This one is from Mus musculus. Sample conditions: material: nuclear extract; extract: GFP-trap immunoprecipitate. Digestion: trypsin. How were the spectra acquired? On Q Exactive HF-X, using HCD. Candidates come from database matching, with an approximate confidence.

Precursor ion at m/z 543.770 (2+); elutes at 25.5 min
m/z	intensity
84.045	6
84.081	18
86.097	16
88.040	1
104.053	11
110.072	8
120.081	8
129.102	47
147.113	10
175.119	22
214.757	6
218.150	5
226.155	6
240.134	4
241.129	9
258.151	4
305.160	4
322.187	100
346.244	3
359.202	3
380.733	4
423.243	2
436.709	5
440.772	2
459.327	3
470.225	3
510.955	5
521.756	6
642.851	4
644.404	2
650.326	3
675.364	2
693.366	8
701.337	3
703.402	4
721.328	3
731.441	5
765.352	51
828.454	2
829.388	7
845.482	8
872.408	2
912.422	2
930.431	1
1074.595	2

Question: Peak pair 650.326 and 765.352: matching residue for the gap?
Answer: The gap equals 115.026 and corresponds to aspartate (D), which has a residue mass of 115.027.

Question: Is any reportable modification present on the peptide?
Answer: No, none to report.

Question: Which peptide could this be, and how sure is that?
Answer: TRTYQDFR (confidence 99%)

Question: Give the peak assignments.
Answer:
175.119 → y_1
322.187 → y_2
829.388 → y_6
359.202 → b_3
650.326 → b_5
765.352 → b_6
912.422 → b_7
305.160 → y_2-17
241.129 → b_2-17
84.045 → imm. Q-17
88.040 → imm. D
120.081 → imm. F

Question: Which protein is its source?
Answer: RNA binding motif protein 6 (Rbm6, S4R1W5), residues 263 to 270.

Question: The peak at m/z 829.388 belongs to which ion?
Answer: Peak at m/z 829.388, assigned y_6: the last 6 residues (TYQDFR), charge 1+.

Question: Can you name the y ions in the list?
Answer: y1, y2 and y6.

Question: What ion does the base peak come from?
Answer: It is y_2 at m/z 322.187: the last 2 residues (FR), charge 1+.